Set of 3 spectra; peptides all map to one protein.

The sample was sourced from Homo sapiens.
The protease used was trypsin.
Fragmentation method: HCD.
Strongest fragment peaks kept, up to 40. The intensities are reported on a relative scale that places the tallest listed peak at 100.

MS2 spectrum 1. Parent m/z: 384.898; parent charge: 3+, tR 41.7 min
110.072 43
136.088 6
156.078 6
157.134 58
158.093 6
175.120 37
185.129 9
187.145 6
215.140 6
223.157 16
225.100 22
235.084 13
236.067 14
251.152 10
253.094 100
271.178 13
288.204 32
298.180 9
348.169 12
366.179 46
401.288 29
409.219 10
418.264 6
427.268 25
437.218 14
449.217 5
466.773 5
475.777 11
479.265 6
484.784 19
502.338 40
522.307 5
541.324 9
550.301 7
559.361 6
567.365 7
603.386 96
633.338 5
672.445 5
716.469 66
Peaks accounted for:
- 175.12: y1 +R
- 288.20: y2 +L
- 401.29: y3 +L
- 502.34: y4 +T
- 603.39: y5 +T
- 716.47: y6 +I
- 427.27: y7^2+ +H
- 484.78: y8^2+ +D
- 541.32: y9^2+ +L
- 185.13: b2 +AL
- 437.22: b4 +DH
- 550.30: b5 +I
- 158.09: y1-17
- 271.18: y2-17
- 418.26: y7-18^2+
- 475.78: y8-18^2+
- 633.34: b6-18
- 157.13: a2
- 409.22: a4
- 522.31: a5
- 187.15: int. IT-28
- 215.14: int. IT
- 223.16: int. HI-28
- 225.10: int. DH-28
- 251.15: int. HI
- 253.09: int. DH
- 366.18: int. LDH
- 479.27: int. LDHI
- 110.07: immonium H
Interpretation: ALDHITTLLR - 0.99

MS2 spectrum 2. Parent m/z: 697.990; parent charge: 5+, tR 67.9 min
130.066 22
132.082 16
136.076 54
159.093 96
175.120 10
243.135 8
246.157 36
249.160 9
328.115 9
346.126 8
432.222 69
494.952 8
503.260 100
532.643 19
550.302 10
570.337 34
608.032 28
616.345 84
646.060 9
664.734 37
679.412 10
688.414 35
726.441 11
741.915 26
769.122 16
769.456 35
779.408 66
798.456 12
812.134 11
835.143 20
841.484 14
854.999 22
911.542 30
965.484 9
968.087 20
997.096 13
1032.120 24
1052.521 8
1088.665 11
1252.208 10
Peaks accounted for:
- 175.12: y1 +R
- 246.16: y2 +A
- 432.22: y4 +GE
- 503.26: y5 +A
- 616.35: y6 +L
- 779.41: y7 +Y
- 965.48: y8 +W
- 1052.52: y9 +S
- 550.30: b5
- 741.92: b14^2+
- 798.46: b15^2+ +L
- 532.64: b15^3+
- 855.00: b16^2+ +L
- 570.34: b16^3+
- 911.54: b17^2+ +L
- 608.03: b17^3+
- 968.09: b18^2+ +I
- 664.73: b19^3+ +G
- 1032.12: b20^2+ +A
- 688.41: b20^3+
- 1088.67: b21^2+ +L
- 769.12: b22^3+ +E
- 812.13: b23^3+ +E
- 1252.21: b24-18^2+
- 243.14: int. LE
- 328.12: int. EES-18
- 346.13: int. EES
- 136.08: immonium Y
- 159.09: immonium W
- 769.46: b22^3+ iso1
Interpretation: ALDHITTLLRPGGHLLLIGALEESWYLAGEAR - 0.99

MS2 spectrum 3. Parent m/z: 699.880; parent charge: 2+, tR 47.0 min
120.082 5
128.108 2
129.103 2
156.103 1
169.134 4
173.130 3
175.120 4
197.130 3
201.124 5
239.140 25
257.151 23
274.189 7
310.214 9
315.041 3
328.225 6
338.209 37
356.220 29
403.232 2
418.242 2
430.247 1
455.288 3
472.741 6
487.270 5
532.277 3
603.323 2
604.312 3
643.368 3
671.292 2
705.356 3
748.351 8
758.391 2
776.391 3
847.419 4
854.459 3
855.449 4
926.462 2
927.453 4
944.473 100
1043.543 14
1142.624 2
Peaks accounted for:
- 175.12: y1 +R
- 274.19: y2 +V
- 403.23: y3 +E
- 532.28: y4 +E
- 748.35: y6 +SE
- 847.42: y7 +V
- 944.47: y8 +P
- 472.74: y8^2+
- 1043.54: y9 +V
- 156.10: b1 +(+42.01)-L
- 257.15: b2 +T
- 356.22: b3 +V
- 455.29: b4 +V
- 926.46: y8-18
- 927.45: y8-17
- 239.14: b2-18
- 338.21: b3-18
- 128.11: a1
- 328.23: a3
- 169.13: int. VP-28
- 173.13: int. TV-28
- 197.13: int. VP
- 201.12: int. TV
- 671.29: int. PVSEEE
Interpretation: (+42.01)-LTVVPVSEEEVR - 0.99

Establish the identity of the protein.
Phenylethanolamine N-methyltransferase (PNMT, P11086).

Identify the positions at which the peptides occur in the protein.
ALDHITTLLR (197-206), ALDHITTLLRPGGHLLLIGALEESWYLAGEAR (197-228), LTVVPVSEEEVR (229-240).

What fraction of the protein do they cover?
44 of 282 amino acid residues (16%).